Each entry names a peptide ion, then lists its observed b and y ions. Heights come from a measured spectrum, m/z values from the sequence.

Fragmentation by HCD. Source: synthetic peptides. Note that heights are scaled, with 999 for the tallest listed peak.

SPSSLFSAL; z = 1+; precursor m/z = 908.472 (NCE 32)
472.240	999 <b5>
359.156	963 <b4>
185.092	820 <b2>
272.124	731 <b3>
619.309	410 <b6>
203.139	178 <y2>
706.341	161 <b7>
290.171	107 <y3>
777.378	89 <b8>
132.102	54 <y1>
437.239	54 <y4>
821.440	36 <y8>

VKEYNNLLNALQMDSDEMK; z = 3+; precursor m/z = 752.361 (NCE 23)
983.381	999 <y8>
855.322	916 <y7>
580.309	888 <b10 2+>
724.282	444 <y6>
700.880	305 <b12 2+>
1159.611	305 <b10>
636.851	250 <b11 2+>
1096.465	250 <y9>
544.790	222 <b9 2+>
974.531	222 <b8>
492.194	194 <y8 2+>
861.446	194 <b7>
548.736	166 <y9 2+>
1272.695	166 <b11>
1281.545	166 <y11>
431.227	111 <b7 2+>
609.255	111 <y5>
766.401	111 <b13 2+>
1088.573	111 <b9>
1167.502	111 <y10>
278.153	83 <y2>
748.362	83 <b6>
147.113	55 <y1>
228.171	55 <b2>
428.165	55 <y7 2+>
520.277	55 <b4>
584.255	55 <y10 2+>
641.276	55 <y11 2+>
697.818	55 <y12 2+>
989.465	55 <b17 2+>
407.196	28 <y3>
754.360	28 <y13 2+>
823.914	28 <b14 2+>

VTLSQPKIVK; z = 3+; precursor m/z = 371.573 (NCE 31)
584.413	999 <y5>
799.504	739 <y7>
147.113	460 <y1>
201.123	260 <b2>
400.255	250 <y7 2+>
456.797	180 <y8 2+>
246.181	140 <y2>
507.321	140 <y9 2+>
359.265	100 <y3>
712.472	70 <y6>
487.360	60 <y4>
867.530	40 <b8>
292.710	30 <y5 2+>
912.588	20 <y8>

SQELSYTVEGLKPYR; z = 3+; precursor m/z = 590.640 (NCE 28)
777.912	999 <y13 2+>
656.848	729 <y11 2+>
713.390	539 <y12 2+>
216.098	490 <b2>
613.332	230 <y10 2+>
345.140	220 <b3>
435.235	160 <y3>
531.801	150 <y9 2+>
733.436	130 <y6>
862.478	130 <y7>
563.330	70 <y4>
961.547	70 <y8>
1062.594	70 <y9>
481.277	40 <y8 2+>
175.119	30 <y1>
367.221	30 <y6 2+>
431.743	30 <y7 2+>
458.225	30 <b4>
1312.690	30 <y11>
1225.658	20 <y10>